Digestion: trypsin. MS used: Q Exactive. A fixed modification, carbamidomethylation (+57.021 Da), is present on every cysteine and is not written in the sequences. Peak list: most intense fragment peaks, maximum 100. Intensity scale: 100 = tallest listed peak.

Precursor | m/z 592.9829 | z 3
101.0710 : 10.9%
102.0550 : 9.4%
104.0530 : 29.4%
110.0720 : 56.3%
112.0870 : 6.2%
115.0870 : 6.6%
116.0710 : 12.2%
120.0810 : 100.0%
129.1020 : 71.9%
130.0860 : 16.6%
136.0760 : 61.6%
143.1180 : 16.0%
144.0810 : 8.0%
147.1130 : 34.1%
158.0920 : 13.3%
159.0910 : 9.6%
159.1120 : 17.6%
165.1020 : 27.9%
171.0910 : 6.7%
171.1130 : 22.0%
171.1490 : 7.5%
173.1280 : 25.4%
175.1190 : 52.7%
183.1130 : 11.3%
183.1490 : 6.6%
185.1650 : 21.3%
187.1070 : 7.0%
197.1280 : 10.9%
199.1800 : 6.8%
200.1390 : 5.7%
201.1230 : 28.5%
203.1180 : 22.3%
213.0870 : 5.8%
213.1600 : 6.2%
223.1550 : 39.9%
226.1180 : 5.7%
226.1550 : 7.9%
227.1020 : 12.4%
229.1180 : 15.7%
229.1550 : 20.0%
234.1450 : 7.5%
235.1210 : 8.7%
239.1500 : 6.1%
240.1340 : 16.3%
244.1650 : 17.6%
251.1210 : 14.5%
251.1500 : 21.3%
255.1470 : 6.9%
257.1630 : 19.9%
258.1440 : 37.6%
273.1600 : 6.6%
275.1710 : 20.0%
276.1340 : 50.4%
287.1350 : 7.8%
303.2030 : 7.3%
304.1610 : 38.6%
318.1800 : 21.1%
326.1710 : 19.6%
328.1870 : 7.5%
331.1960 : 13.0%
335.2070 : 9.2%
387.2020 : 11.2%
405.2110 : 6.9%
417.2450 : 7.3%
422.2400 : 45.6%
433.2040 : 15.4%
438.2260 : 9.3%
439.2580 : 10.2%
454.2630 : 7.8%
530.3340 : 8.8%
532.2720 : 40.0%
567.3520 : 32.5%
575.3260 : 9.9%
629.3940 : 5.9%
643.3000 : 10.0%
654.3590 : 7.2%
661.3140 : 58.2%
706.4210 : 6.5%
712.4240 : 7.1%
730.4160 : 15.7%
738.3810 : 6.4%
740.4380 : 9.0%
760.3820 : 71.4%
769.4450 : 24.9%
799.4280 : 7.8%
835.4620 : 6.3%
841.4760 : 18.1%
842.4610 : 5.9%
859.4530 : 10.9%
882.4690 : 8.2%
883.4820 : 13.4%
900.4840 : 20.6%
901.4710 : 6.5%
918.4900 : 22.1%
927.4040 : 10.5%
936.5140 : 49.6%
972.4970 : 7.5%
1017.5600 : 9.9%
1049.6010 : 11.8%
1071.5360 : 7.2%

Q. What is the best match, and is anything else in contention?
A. KPEVLYSTVVEVEER
How sure: confident, 99%

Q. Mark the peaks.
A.
mz,ion
102.0550,immonium E
112.0870,immonium R-NH3
136.0760,immonium Y
158.0920,y1-NH3
175.1190,y1
226.1550,b2
275.1710,b5-H2O++
287.1350,y2-NH3
304.1610,y2
326.1710,int PEV
328.1870,int VVE
433.2040,y3
439.2580,int PEVL
454.2630,b4
532.2720,y4
567.3520,b5
643.3000,y5-H2O
661.3140,y5
730.4160,b6
760.3820,y6
799.4280,b7-H2O
859.4530,y7
900.4840,b8-H2O
901.4710,b8-NH3
918.4900,b8
1017.5600,b9

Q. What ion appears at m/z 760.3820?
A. The signal at m/z 760.3820 corresponds to y6, namely the last 6 residues (VEVEER), charge 1+.

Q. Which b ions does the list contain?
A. b2, b4, b5, b6, b8 and b9.

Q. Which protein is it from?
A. 5-oxoprolinase (NCU04569, V5INS7), residues 126 to 140.

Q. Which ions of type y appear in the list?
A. y1, y2, y3, y4, y5, y6 and y7.